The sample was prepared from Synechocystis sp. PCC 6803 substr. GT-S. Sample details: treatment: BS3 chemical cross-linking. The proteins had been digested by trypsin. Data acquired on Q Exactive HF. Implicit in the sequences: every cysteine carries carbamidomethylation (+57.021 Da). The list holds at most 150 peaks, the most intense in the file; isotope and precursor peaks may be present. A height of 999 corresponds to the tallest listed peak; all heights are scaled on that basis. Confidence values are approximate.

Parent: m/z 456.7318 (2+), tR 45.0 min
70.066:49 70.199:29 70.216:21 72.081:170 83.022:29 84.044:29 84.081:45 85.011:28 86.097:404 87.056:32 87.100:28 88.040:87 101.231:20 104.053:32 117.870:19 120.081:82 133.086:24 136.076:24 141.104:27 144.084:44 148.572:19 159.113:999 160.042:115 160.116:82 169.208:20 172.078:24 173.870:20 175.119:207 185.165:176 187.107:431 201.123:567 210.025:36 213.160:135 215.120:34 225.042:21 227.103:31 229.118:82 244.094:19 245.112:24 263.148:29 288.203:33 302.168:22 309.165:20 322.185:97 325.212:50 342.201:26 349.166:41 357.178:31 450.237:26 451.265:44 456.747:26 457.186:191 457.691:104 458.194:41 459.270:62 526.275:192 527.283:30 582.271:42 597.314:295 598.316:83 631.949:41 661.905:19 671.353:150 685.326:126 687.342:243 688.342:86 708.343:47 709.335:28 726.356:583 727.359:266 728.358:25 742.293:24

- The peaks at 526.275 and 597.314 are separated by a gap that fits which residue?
  Gap 71.039: alanine (A), residue mass 71.037.

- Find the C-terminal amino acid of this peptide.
  Arginine, written R.

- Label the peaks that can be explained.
  175.119: y1 +R
322.185: y2 +F
526.275: y4 +GF
597.314: y5 +A
726.356: y6 +E
187.107: b2 +SV
708.343: y6-H2O
709.335: y6-NH3
159.113: a2
201.123: VE-CO internal
229.118: VE internal
357.178: VEAG internal
72.081: immonium V
84.044: immonium E-H2O
120.081: immonium F
160.116: a2 M+1
527.283: y4 M+1
598.316: y5 M+1
727.359: y6 M+1
728.358: y6 M+2

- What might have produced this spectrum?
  {"SVEAGFFR": "high"}

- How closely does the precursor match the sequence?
  The error is -1.2 ppm relative to the theoretical m/z of 456.7323.

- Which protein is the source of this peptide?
  Protein translocase subunit SecD (secD, Q55610), residues 384 to 391.